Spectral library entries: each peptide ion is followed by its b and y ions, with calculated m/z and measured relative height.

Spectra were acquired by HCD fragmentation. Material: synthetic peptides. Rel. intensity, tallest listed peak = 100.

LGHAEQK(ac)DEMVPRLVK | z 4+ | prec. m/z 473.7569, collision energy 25
• 147.113	8% y1
• 171.113	2% b2
• 254.629	2% b5 2+
• 306.713	5% y5 2+
• 308.172	6% b3
• 318.659	4% b6 2+
• 356.247	3% y6 2+
• 362.871	1% y9 3+
• 379.209	5% b4
• 403.711	16% b7 2+
• 419.573	12% y10 3+
• 421.768	18% y7 2+
• 461.225	12% b8 2+
• 462.259	5% y11 3+
• 486.289	30% y8 2+
• 508.251	12% b5
• 525.746	5% b9 2+
• 543.802	100% y9 2+
• 593.645	17% y15 3+
• 612.419	33% y5
• 628.855	28% y10 2+
• 636.310	18% b6
• 692.884	1% y11 2+
• 711.488	6% y6
• 767.378	1% b13 2+
• 792.924	2% y13 2+
• 806.416	3% b7
• 823.920	1% b14 2+
• 842.528	4% y7

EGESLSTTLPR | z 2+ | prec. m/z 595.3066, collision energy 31
• 175.119	4% y1
• 187.071	10% b2
• 272.172	26% y2
• 316.114	5% b3
• 385.256	9% y3
• 403.146	2% b4
• 486.303	15% y4
• 516.230	1% b5
• 587.351	26% y5
• 674.383	100% y6
• 787.467	22% y7
• 874.499	30% y8
• 1003.542	4% y9
• 1060.563	2% y10

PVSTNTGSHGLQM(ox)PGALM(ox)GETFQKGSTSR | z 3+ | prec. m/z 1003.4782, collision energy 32
• 175.119	25% y1
• 197.128	67% b2
• 262.151	17% y2
• 284.160	25% b3
• 363.199	17% y3
• 506.265	25% y9 2+
• 507.252	83% y5
• 526.262	17% b11 2+
• 590.291	25% b12 2+
• 599.297	17% y11 2+
• 635.347	58% y6
• 663.809	33% b13 2+
• 672.814	25% y12 2+
• 729.356	17% y13 2+
• 740.846	25% b15 2+
• 763.406	33% y7
• 776.365	42% b16 2+
• 832.907	17% b17 2+
• 841.912	83% y16 2+
• 881.411	25% b9
• 906.424	17% b18 2+
• 910.474	50% y8
• 915.430	17% y17 2+
• 938.433	58% b10
• 1011.522	50% y9
• 1051.517	42% b11
• 1064.512	17% y20 2+
• 1140.564	25% y10
• 1179.575	42% b12
• 1197.586	100% y11
• 1326.611	58% b13
• 1344.621	42% y12
• 1406.653	17% y27 2+
• 1457.705	25% y13
• 1528.742	17% y14
• 1682.817	17% y16

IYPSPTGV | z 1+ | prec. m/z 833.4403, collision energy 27
• 277.155	5% b2
• 373.208	47% y4
• 374.207	1% b3
• 460.240	4% y5
• 461.239	2% b4
• 557.293	100% y6
• 659.340	1% b6
• 716.361	2% b7
• 720.356	10% y7

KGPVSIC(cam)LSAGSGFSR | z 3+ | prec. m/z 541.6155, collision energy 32
• 175.119	5% y1
• 262.151	4% y2
• 277.140	2% y5 2+
• 291.684	2% b6 2+
• 341.169	2% y7 2+
• 371.699	13% b7 2+
• 382.245	9% b4
• 384.685	1% y8 2+
• 409.219	6% y3
• 428.241	2% b8 2+
• 466.241	23% y4
• 469.277	9% b5
• 471.758	11% b9 2+
• 553.273	24% y5
• 582.361	37% b6
• 610.294	100% y6
• 681.331	54% y7
• 742.392	46% b7
• 768.363	57% y8
• 855.476	20% b8
• 881.448	11% y9
• 942.508	9% b9
• 1013.545	2% b10
• 1041.478	2% y10

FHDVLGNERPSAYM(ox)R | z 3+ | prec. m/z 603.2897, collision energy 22
• 175.119	2% y1
• 285.135	37% b2
• 400.162	8% b3
• 448.724	1% y7 2+
• 499.230	5% b4
• 534.765	2% b9 2+
• 570.267	3% y9 2+
• 598.777	15% y10 2+
• 612.314	5% b5
• 655.320	16% y11 2+
• 704.854	16% y12 2+
• 740.340	2% y6
• 762.367	100% y13 2+
• 830.897	3% y14 2+

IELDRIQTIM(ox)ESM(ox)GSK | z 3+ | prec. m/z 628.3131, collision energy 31
• 147.113	22% y1
• 234.145	7% y2
• 243.134	69% b2
• 291.166	13% y3
• 314.177	2% b5 2+
• 401.159	5% y7 2+
• 434.748	4% b7 2+
• 438.202	5% y4
• 485.272	5% b8 2+
• 525.234	13% y5
• 627.346	11% b5
• 654.276	16% y6
• 706.847	11% y12 2+
• 723.369	1% b12 2+
• 740.430	5% b6
• 764.361	19% y13 2+
• 801.312	35% y7
• 820.903	100% y14 2+
• 868.489	10% b7
• 885.424	61% y15 2+
• 914.396	6% y8
• 969.536	24% b8
• 1015.443	7% y9
• 1082.620	5% b9
• 1143.502	2% y10